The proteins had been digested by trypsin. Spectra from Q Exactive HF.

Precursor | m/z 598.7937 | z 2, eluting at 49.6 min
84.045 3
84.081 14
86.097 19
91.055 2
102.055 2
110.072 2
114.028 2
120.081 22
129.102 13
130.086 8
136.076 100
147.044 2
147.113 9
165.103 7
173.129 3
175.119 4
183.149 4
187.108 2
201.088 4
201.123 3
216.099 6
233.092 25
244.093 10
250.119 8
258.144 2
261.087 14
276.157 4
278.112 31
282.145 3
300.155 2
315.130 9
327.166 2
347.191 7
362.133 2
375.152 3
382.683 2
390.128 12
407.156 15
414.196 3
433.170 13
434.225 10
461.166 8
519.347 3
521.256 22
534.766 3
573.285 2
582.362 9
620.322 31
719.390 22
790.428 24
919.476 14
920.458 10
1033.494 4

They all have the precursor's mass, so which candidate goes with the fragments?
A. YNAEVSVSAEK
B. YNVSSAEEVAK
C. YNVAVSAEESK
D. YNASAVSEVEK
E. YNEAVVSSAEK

Chosen: E (YNEAVVSSAEK).

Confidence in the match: 0.99
Matched peaks:
y(1) 147.113
y(2) 276.157
y(3) 347.191
y(4) 434.225
y(5) 521.256
y(6) 620.322
y(7) 719.390
y(8) 790.428
y(9) 919.476
b(2) 278.112
b(3) 407.156
y(1)-H2O 129.102
y(1)-NH3 130.086
y(2)-H2O 258.144
b(2)-NH3 261.087
b(3)-NH3 390.128
b(4)-NH3 461.166
a(2) 250.119
int(VS) 187.108
int(EA) 201.088
int(NE-CO) 216.099
int(NE) 244.093
int(EAV-H2O) 282.145
int(EAV) 300.155
int(NEA) 315.130
int(SSAE) 375.152
int(NEAV) 414.196
imm(E-H2O) 84.045
imm(K-NH3) 84.081
imm(E) 102.055
imm(Y) 136.076